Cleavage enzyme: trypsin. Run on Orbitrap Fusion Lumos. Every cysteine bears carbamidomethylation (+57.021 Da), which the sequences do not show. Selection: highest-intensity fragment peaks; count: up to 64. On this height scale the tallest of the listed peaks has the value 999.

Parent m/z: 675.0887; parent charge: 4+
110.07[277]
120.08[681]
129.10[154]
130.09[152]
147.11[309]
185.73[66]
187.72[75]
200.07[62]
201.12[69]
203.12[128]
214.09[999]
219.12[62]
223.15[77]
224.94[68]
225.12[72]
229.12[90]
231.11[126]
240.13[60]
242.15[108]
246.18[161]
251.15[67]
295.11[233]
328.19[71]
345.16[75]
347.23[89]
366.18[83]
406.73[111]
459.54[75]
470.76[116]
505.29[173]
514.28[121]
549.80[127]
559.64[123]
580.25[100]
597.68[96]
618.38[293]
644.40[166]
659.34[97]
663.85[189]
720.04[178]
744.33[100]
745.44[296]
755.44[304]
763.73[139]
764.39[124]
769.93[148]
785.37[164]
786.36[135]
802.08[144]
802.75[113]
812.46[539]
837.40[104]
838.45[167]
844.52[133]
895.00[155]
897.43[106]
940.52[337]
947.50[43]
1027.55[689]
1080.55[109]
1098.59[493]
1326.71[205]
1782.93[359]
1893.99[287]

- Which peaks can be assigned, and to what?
  y_1 = 147.11, y_2 = 246.18, y_3 = 347.23, y_5 = 505.29, y_6 = 618.38, y_7 = 755.44, y_8 = 812.46, y_8^2 = 406.73, y_10 = 940.52, y_10^2 = 470.76, y_11 = 1027.55, y_11^2 = 514.28, y_12 = 1098.59, y_12^2 = 549.80, y_14 = 1326.71, y_14^2 = 663.85, y_16^2 = 769.93, y_17^2 = 838.45, y_18^2 = 895.00, y_22^3 = 763.73, b_2 = 295.11, b_9^2 = 580.25, y_1-H2O = 129.10, y_1-NH3 = 130.09, y_4-NH3^2 = 201.12, b_2-CH4SO = 231.11, b_3-CH4SO = 345.16, int LH-CO = 223.15, int DI = 229.12, int LH = 251.15, H immonium = 110.07, F immonium = 120.08

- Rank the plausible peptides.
  FM(ox)NNQEELHIVDIASGAGHLSATVK
Confidence: 99%
Likely interfering peptide: IQVEHPVTEM(ox)VTGIDLVK, 3+, precursor 675.36. Ions: b_2 = 242.15, y_6 = 644.40, y_7 = 745.44, y_8 = 844.52, y_16 = 1782.93